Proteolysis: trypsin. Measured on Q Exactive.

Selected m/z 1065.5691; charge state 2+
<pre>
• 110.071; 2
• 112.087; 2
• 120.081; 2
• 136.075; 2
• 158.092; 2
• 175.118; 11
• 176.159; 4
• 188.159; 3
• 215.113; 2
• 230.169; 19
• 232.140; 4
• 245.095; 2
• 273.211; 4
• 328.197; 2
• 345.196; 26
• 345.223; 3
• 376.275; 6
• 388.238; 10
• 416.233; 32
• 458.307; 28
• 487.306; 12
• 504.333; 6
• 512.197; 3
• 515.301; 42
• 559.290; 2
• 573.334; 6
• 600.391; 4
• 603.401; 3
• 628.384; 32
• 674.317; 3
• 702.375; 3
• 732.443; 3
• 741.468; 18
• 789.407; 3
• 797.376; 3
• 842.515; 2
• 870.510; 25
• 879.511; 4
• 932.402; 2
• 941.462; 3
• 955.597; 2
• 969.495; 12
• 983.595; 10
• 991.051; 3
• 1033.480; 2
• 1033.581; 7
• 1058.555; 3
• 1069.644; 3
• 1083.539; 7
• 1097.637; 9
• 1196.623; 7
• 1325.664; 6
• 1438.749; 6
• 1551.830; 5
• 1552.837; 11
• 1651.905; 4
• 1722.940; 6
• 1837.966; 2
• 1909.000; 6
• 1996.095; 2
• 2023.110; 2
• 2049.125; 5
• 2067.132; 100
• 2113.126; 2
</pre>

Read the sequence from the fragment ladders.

Taking the precursor at m/z 1065.5691 with its charge of 2+, we get a neutral mass of 2129.124 Da.

Start at 19.018 (water plus a proton) and follow the y series from the C-terminus:
y1 175.118: +156.100 = R
y2 232.140: +57.022 = G
y3 345.223: +113.083 = L/I
y4 458.307: +113.084 = L/I
y5 573.334: +115.027 = D
y6 702.375: +129.041 = E
y7 789.407: +87.032 = S
The gap from the last y ion to the whole peptide (MH+) is 1340.72, which corresponds to a gap (residues unknown)

In the b series, reading runs from the N-terminus and begins at a proton (1.007):
b1 345.196: +344.189 = D with the terminal +229.16
b2 416.233: +71.037 = A
b3 515.301: +99.068 = V
b4 628.384: +113.083 = L/I
b5 741.468: +113.084 = L/I
b6 870.510: +129.042 = E
b7 983.595: +113.085 = L/I
b8 1097.637: +114.042 = N

b 1097.637 plus y 789.407 differs from the neutral mass plus two protons by 244.09 = a gap consistent with M(+15.99) + P

Putting the steps together: [+229.1629]-DAVLLELN<gap 244.09>SEDLLGR. This is not a full sequence. Mass does not tell L from I, so L stands for either.

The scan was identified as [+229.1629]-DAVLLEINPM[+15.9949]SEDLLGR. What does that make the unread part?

244.09 Da is PM[+15.9949], whose residues add up to 244.088.
Peptide mass: 2129.124 Da (calculated).

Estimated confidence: high
Labelled peaks: y1 (175.118), y2 (232.140), y3 (345.223), y4 (458.307), y5 (573.334), y6 (702.375), y7 (789.407), b1 (345.196), b2 (416.233), b3 (515.301), b4 (628.384), b5 (741.468), b6 (870.510), b7 (983.595), b8 (1097.637), y1-NH3 (158.092), y2-NH3 (215.113), y3-NH3 (328.197), y9-CH4SO (969.495), y10-CH4SO (1083.539), y11-CH4SO (1196.623), y12-CH4SO (1325.664), y13-CH4SO (1438.749), y14-CH4SO (1551.830), a2 (388.238), a3 (487.306), a4 (600.391), a6 (842.515), a7 (955.597), a8 (1069.644), PM[+15.9949] internal (245.095), Imm-R-NH3 (112.087), tag ion (230.169)